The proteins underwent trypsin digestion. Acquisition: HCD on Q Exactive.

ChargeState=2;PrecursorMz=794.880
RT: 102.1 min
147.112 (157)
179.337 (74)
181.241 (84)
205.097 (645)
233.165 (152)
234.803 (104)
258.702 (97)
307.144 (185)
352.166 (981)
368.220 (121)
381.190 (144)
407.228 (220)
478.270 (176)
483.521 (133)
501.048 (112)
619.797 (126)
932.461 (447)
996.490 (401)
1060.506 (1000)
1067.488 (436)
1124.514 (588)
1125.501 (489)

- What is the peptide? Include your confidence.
  FGFIGAGNM[Oxidation]AEALM[Oxidation]K (0.99)

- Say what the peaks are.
  y(11)-CH4SO 1060.51, b(3) 352.17, b(2) 205.10, y(11) 1124.51, y(10) 1067.49, y(3) 407.23, y(4) 478.27, y(1) 147.11

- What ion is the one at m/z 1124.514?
  What appears at m/z 1124.514 is y(11), namely the last 11 residues (GAGNMAEALMK), charge 1+.